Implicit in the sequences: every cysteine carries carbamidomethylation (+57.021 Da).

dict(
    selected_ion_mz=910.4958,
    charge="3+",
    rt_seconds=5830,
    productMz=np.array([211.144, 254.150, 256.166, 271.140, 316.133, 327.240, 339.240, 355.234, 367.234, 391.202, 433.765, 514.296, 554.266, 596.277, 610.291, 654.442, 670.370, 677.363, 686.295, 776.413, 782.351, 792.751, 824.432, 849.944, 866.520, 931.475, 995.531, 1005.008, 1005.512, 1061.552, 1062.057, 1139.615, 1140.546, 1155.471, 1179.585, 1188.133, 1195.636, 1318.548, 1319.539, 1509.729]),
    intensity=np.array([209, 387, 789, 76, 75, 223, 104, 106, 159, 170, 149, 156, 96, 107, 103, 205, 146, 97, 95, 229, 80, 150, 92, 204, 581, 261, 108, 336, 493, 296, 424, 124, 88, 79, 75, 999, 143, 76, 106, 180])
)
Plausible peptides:
  VGVVPGVIFYFPDSTGIDPDRPLLR | high
Mods: none
Molecular formula: C128H197N31O35
Calculated monoisotopic mass: 2728.4588 Da
Bonds covered: 10 of 24
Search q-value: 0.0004
Protein match: Aspartate Aminotransferase (Esi_0002_0157, D7FQ50)
Residues: 366-390
Observed mass: 2728.466 Da
Residues the ladder does not order: V1-V3, P5-V7, P12-D13, S14-D18, P19-D20, R21-R25
Assignments: 1188.133 y21^2, 256.166 b3, 866.520 y7, 1005.512 y17^2+i, 1062.057 y18^2+i, 254.150 int VPG, 1005.008 y17^2, 1061.552 y18^2, 931.475 y16^2, 776.413 y14^2, 327.240 a4, 211.144 int PL, 654.442 y5, 849.944 y15^2, 367.234 int PGVI, 433.765 y7^2, 670.370 y12^2, 355.234 b4, 677.363 int PGVIFY

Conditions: Sample organism: Ectocarpus siliculosus. Protease for the digest: trypsin. MS instrument: Q Exactive HF-X | fragmentation: HCD.